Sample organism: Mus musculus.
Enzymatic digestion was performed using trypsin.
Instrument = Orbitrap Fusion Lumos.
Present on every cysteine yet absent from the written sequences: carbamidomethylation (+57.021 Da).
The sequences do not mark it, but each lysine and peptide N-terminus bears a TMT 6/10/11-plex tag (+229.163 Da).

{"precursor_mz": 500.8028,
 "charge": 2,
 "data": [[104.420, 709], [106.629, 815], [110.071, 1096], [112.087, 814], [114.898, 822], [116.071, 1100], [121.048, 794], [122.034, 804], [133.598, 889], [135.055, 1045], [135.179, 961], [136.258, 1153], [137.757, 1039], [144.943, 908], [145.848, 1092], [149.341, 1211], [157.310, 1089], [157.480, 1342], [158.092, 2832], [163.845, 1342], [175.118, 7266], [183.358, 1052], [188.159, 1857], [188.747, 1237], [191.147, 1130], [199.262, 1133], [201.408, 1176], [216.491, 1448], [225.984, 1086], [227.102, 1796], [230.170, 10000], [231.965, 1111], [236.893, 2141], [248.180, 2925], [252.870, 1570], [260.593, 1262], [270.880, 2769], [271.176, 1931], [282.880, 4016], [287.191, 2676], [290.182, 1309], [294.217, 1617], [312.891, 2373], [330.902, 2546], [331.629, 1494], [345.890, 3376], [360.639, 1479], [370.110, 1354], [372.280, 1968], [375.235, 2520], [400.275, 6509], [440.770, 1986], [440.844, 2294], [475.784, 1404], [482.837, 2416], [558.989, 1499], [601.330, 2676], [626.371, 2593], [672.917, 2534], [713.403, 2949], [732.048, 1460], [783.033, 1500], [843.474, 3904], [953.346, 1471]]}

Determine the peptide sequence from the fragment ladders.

A neutral mass of 999.591 Da follows from the precursor at m/z 500.8028 with charge 2+.

y ions in order from the C-terminus, measured from water plus a proton (19.018):
y1 175.118: +156.100 = R
y3 375.235: +200.117 = a gap, perhaps L/I + S, or T + V
y5 601.330: +226.095 = a gap, perhaps E + P
Gap from the last y ion to MH+: 399.27 = a gap, perhaps A + V, or G + L/I, after taking off the terminal +229.16

Stepping through the b ions from the N-terminus, beginning from a proton (1.007):
b1 287.191: +286.184 = G with the terminal +229.16
b2 400.275: +113.084 = L/I
b4 626.371: +226.096 = a gap, perhaps E + P
b5 713.403: +87.032 = S
Last b ion to whole peptide (MH+, less water): 269.18 = a gap, perhaps L/I + R

The complement of y 175.118 lies 113.08 from b 713.403: L/I

What the steps support is GL[226.096 Da]SLR; they leave the rest open. L = Leu or Ile.

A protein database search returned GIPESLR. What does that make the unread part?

226.096 Da is PE, whose residues add up to 226.095.
Its calculated mass is 999.592 Da, and the precursor gives 999.591.

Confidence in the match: 0.85
Peak annotations:
Imm-R-NH3	112.087
y1-NH3	158.092
y1	175.118
intact tag	230.170
y2-NH3	271.176
b1	287.191
a2	372.280
y3	375.235
b2	400.275
y5	601.330
b4	626.371
b5	713.403